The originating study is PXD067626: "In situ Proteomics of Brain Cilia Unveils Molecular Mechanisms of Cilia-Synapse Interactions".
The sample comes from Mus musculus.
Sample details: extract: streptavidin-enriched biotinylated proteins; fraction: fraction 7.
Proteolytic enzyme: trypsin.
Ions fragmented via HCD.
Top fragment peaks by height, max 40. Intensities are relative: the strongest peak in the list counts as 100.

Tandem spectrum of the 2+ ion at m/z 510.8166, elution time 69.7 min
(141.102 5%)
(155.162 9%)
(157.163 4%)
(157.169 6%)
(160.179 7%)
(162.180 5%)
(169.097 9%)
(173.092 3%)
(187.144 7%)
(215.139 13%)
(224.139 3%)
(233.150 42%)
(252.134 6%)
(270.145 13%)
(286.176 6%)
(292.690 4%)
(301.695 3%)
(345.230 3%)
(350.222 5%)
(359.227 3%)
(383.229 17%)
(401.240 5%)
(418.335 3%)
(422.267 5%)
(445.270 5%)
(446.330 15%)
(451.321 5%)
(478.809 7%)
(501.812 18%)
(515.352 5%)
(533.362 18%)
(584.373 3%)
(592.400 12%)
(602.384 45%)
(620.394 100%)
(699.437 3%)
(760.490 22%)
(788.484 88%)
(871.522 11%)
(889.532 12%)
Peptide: (+304.21)-LTTPATL
How sure: favoured
Observed mass: 1019.619 Da
What each peak is: {"620.394": "b(3)", "788.484": "b(5)", "602.384": "b(3)-H2O", "233.150": "y(2)", "760.490": "a(5)", "501.812": "p-H2O 2+", "383.229": "y(4)-H2O", "270.145": "internal TPA", "215.139": "y(2)-H2O", "592.400": "a(3)", "889.532": "b(6)", "871.522": "b(6)-H2O", "169.097": "internal PA", "252.134": "internal TPA-H2O", "286.176": "y(3)-H2O", "141.102": "internal PA-CO", "401.240": "y(4)", "173.092": "internal AT", "699.437": "b(4)-H2O"}